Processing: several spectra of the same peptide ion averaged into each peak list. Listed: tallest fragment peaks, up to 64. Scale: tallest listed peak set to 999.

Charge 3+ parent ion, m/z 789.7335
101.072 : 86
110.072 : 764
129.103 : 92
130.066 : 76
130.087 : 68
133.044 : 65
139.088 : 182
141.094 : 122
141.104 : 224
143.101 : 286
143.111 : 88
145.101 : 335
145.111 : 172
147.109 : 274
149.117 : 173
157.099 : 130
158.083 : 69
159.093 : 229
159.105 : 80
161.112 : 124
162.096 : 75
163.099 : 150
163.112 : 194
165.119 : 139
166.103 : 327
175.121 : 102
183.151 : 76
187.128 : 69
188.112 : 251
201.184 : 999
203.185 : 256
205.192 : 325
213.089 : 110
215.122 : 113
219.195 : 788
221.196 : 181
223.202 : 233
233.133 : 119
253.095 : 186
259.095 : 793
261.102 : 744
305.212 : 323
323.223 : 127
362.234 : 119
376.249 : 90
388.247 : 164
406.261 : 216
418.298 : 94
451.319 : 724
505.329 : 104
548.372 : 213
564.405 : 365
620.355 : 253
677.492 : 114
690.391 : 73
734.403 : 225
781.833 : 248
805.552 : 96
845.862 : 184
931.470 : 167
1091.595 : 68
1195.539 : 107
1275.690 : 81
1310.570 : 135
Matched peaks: 451.319 -> y1 | 564.405 -> y2 | 677.492 -> y3 | 805.552 -> y4 | 406.261 -> b1 | 505.329 -> b2 | 620.355 -> b3 | 734.403 -> b4 | 1195.539 -> b7 | 1310.570 -> b8 | 781.833 -> b10²⁺ | 845.862 -> b11²⁺ | 101.072 -> Q immonium | 110.072 -> H immonium | 133.044 -> C(cam) immonium | 159.093 -> W immonium | 305.212 -> whole tag
Peptide matches: {"(itraq8)-TVDNWC(cam)DDHDQILK(itraq8)": "99%"}
Formula: C88[13C]14H159N27[15N]2O33S
Share of listed intensity explained: 30%
Protein match: Exu regulon transcriptional regulator (exuR, P0ACL2)
Residues: 187-200
Order not shown by the fragments: W5-D7, H9-D10

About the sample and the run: The biological source of the sample is Escherichia coli. Peptides were fragmented with HCD.